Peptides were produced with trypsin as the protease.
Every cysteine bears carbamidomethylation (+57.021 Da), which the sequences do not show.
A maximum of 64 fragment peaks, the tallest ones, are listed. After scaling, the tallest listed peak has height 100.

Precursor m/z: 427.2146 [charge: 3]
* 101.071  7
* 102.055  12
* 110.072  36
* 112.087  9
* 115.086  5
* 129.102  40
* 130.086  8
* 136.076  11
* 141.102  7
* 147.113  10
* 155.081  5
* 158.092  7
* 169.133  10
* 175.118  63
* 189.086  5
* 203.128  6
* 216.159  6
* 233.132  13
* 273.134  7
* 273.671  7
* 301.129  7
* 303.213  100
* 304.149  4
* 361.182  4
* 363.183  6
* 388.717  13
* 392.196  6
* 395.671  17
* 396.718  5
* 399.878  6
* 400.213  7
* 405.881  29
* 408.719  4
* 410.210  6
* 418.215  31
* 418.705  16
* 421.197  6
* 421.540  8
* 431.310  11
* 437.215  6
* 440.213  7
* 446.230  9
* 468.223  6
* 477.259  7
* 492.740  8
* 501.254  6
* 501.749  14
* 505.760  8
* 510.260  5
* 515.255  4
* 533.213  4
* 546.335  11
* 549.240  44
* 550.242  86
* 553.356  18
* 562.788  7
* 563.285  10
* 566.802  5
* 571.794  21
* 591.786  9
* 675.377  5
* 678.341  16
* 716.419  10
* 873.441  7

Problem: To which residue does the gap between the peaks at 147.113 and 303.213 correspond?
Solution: gap=156.100; residue=arginine (R); residue mass=156.101

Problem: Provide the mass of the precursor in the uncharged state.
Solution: 1278.622 Da [(m/z − 1.00728) × 3].

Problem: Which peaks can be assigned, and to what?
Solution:
- y1+, 147.113
- y2+, 303.213
- y3+, 431.310
- y3++, 216.159
- y4+, 546.335
- y4++, 273.671
- y5+, 675.377
- y6++, 388.717
- y7++, 446.230
- y8++, 510.260
- y9++, 566.802
- y1-H2O+, 129.102
- y1-NH3+, 130.086
- y7-H2O+, 873.441
- y8-H2O++, 501.254
- y8-NH3++, 501.749
- b4-CH4SO+, 440.213
- a2+, 233.132
- p-CH4SO+++, 405.881
- p-NH3+++, 421.540
- imm Q, 101.071
- imm E, 102.055
- imm R-NH3, 112.087

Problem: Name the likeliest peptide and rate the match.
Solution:
1) M[Oxidation]LQDTEDKRK (0.99)